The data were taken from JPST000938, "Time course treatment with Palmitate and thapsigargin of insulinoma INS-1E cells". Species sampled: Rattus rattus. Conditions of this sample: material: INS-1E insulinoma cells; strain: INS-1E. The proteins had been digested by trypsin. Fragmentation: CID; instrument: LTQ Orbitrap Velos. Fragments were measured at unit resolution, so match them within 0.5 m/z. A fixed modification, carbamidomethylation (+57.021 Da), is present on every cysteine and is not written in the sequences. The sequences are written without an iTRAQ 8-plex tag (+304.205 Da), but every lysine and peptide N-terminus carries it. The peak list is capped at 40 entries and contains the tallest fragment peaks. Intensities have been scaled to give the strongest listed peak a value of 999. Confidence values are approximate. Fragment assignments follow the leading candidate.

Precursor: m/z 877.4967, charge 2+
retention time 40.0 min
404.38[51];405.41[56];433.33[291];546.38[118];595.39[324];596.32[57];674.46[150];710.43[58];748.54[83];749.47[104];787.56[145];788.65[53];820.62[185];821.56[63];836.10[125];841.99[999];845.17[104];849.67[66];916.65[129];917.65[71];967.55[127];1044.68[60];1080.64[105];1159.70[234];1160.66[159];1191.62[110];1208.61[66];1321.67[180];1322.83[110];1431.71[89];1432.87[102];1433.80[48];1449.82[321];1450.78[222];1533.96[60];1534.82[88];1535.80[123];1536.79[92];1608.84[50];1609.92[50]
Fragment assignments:
y(3): 595.39
y(4): 710.43
y(6): 967.55
y(7): 1080.64
y(8): 1208.61
y(9): 1321.67
b(1): 433.33
b(2): 546.38
b(3): 674.46
b(4): 787.56
b(5): 916.65
b(6): 1044.68
b(7): 1159.70
y(8)-NH3: 1191.62
a(1): 405.41
y(3) isotope: 596.32
b(4) isotope: 788.65
b(5) isotope: 917.65
b(7) isotope: 1160.66
y(9) isotope: 1322.83
Proposed peptides:
* QIQLEQDSGK	0.99
Modified residues: only the fixed ones; Molecular formula: C61[13C]14H128N20[15N]2O25; Calculated monoisotopic mass: 1752.9831 Da; Matched intensity: 46%; Bond coverage: 7 of 9; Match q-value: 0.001; Source protein: Glutamyl-tRNA(Gln) amidotransferase subunit B, mitochondrial (Gatb, A6J5Y1); Neutral mass: 1752.979 Da